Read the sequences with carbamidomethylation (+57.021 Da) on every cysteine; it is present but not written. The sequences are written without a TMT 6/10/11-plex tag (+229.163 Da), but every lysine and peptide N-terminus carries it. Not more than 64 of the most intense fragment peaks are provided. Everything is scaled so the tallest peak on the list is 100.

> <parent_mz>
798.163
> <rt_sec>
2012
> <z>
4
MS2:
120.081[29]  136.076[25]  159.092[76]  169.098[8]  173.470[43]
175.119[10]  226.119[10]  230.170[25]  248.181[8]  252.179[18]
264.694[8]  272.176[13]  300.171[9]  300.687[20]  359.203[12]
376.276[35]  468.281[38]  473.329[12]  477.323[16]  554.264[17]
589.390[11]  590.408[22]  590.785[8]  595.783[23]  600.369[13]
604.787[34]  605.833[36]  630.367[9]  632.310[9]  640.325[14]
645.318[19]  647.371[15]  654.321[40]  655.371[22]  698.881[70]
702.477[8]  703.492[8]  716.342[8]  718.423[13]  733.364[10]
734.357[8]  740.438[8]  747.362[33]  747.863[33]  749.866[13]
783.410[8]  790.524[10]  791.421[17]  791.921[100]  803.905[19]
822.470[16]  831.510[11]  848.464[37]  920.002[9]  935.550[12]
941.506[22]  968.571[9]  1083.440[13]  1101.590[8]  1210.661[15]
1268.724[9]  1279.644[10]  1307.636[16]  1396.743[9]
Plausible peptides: {"SNGSGTM(ox)SDVVAGVEWVATQHLENVK": "good, 90%"}
Cleavages seen: 9 of 25 | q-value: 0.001 | Source protein: Serine-type endopeptidase-like protein (CTHT_0008160, G0RZZ4) | Position in protein: 252-277 | Taxon: Chaetomium thermophilum | Order not fixed by the main ion series: S1-G5, M7-A12, G13-V17, A18-Q20, N24-V25
Assignments: {"159.092": "imm(W)", "376.276": "y1", "230.170": "intact tag", "718.423": "y4", "589.390": "y3", "831.510": "y5", "1279.644": "y21 2+", "733.364": "b6", "1268.724": "y9", "920.002": "y14 2+", "968.571": "y6", "632.310": "b5", "716.342": "b6-NH3"}

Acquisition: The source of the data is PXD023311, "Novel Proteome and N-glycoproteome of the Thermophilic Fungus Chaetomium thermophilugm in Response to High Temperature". The sample material stems from Thermochaetoides thermophila. Sample details: strain: CGMCC 3.17990; material: mycelium; medium: CCM medium; time: 3 days growth; temperature: 30, 50 and 55 °C mixed in one TMT set; fraction: 3. Digestion of the proteins employed trypsin. Note that the data were acquired on Q Exactive Plus with HCD fragmentation.